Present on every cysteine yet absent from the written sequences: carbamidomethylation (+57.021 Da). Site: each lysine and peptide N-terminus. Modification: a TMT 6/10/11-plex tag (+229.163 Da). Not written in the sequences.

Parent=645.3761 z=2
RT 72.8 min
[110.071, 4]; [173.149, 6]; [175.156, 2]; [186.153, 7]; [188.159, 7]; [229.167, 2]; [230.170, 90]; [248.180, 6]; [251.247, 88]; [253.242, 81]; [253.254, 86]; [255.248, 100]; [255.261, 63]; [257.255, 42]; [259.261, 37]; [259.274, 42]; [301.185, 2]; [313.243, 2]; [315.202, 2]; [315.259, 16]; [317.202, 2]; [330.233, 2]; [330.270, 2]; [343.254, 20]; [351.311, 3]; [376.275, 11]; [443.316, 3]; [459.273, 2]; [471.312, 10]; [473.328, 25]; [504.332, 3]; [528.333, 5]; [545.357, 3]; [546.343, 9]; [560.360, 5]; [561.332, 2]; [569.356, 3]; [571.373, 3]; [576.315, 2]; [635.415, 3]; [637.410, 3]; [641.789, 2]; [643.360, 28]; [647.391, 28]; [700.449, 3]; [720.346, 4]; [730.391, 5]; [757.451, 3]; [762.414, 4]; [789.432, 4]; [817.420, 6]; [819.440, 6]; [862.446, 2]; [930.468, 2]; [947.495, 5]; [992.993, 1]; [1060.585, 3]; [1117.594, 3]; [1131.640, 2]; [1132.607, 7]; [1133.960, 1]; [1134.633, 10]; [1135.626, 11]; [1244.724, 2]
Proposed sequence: LQGN(+0.98)SSPK (very strong)
Modified residues: deamidation on N4
Share of listed intensity explained: 29%
Cleavages seen: 7 of 7
Protein's organism: Mytilus galloprovincialis
Measured neutral mass: 1288.738 Da
Fragment ions:
[110.071, 4] = ?; [173.149, 6] = ?; [175.156, 2] = ?; [186.153, 7] = ?; [188.159, 7] = ?; [229.167, 2] = ?; [230.170, 90] = cleaved tag; [248.180, 6] = ?; [251.247, 88] = ?; [253.242, 81] = ?; [253.254, 86] = ?; [255.248, 100] = ?; [255.261, 63] = ?; [257.255, 42] = ?; [259.261, 37] = ?; [259.274, 42] = ?; [301.185, 2] = ?; [313.243, 2] = ?; [315.202, 2] = ?; [315.259, 16] = a1; [317.202, 2] = ?; [330.233, 2] = ?; [330.270, 2] = ?; [343.254, 20] = b1; [351.311, 3] = ?; [376.275, 11] = y1; [443.316, 3] = a2; [459.273, 2] = ?; [471.312, 10] = b2; [473.328, 25] = y2; [504.332, 3] = ?; [528.333, 5] = b3; [545.357, 3] = ?; [546.343, 9] = ?; [560.360, 5] = y3; [561.332, 2] = ?; [569.356, 3] = ?; [571.373, 3] = ?; [576.315, 2] = ?; [635.415, 3] = ?; [637.410, 3] = ?; [641.789, 2] = ?; [643.360, 28] = b4; [647.391, 28] = y4; [700.449, 3] = ?; [720.346, 4] = ?; [730.391, 5] = b5; [757.451, 3] = ?; [762.414, 4] = y5; [789.432, 4] = a6; [817.420, 6] = b6; [819.440, 6] = y6; [862.446, 2] = ?; [930.468, 2] = y7-17; [947.495, 5] = y7; [992.993, 1] = ?; [1060.585, 3] = ?; [1117.594, 3] = ?; [1131.640, 2] = ?; [1132.607, 7] = ?; [1133.960, 1] = ?; [1134.633, 10] = ?; [1135.626, 11] = ?; [1244.724, 2] = ?

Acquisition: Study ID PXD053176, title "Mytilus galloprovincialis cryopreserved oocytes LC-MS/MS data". This one is from Mytilus galloprovincialis. Recorded for this sample: material: oocytes; multiplexed conditions: seawater control, DMSO 1.5 M, ethylene glycol 1.5 M, each cryoprotectant with flash freezing or monitored slow freezing; fraction: 5. Peptides were generated by digestion with trypsin. Instrument = LTQ Orbitrap Elite.